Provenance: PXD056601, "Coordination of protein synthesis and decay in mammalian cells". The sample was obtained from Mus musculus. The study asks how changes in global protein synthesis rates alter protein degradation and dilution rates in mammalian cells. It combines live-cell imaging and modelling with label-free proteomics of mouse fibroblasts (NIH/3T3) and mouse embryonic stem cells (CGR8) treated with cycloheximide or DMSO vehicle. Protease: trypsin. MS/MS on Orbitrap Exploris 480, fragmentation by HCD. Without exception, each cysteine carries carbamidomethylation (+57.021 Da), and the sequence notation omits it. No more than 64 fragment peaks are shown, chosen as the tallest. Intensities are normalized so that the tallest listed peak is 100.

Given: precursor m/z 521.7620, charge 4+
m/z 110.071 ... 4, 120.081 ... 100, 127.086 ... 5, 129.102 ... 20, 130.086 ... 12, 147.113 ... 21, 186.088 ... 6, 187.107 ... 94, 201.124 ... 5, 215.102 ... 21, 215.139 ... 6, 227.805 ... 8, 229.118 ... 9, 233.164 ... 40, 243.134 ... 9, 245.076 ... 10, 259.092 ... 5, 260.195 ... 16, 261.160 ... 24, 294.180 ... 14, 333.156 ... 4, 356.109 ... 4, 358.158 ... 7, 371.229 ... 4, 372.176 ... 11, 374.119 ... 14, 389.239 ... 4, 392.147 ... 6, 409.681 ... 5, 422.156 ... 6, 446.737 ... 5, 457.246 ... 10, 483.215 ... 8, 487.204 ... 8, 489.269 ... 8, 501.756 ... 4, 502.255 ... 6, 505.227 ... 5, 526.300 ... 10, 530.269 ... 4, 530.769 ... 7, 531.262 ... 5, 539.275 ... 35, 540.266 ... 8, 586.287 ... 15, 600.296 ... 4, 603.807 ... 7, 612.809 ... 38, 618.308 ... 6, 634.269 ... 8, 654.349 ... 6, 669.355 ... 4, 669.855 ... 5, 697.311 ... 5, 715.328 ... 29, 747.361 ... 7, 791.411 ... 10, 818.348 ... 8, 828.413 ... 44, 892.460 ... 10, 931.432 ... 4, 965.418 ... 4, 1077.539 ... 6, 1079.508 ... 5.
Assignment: FIIDEELFGQTHQHELK
Confidence in the match: fairly high, 90%
Runners-up: none in contention
Elemental formula: C95H142N24O29
Error: -8.9 ppm
Backbone bonds with an ion: 13 of 16
Protein: E3 ubiquitin-protein ligase NEDD4 (Nedd4, P46935)
Position in protein: 687-703
Protein's organism: Mus musculus
Order not fixed by the main ion series: F1-I2, I3-D4, G9-Q10
Explained peaks: 110.071 is immonium H; 120.081 is immonium F; 129.102 is y1-H2O; 130.086 is y1-NH3; 147.113 is y1; 186.088 is internal GQ; 201.124 is internal ID-CO; 215.139 is internal EL-CO; 229.118 is internal ID; 233.164 is a2; 243.134 is internal EL; 245.076 is internal DE; 259.092 is internal EE; 260.195 is y2; 261.160 is b2; 333.156 is internal FGQ; 356.109 is internal DEE-H2O; 358.158 is internal IDE; 371.229 is y3-H2O; 372.176 is internal EEL; 374.119 is internal DEE; 389.239 is y3; 446.737 is y7²⁺; 487.204 is internal IDEE; 489.269 is b4; 501.756 is y8-H2O²⁺; 502.255 is y8-NH3²⁺; 526.300 is y4; 530.269 is y9-H2O²⁺; 530.769 is y9-NH3²⁺; 539.275 is y9²⁺; 600.296 is b5-H2O; 603.807 is y10-H2O²⁺; 612.809 is y10²⁺; 618.308 is b5; 654.349 is y5; 669.355 is y11²⁺; 669.855 is y11²⁺ M+1; 747.361 is b6; 791.411 is y6; 892.460 is y7; 1077.539 is y9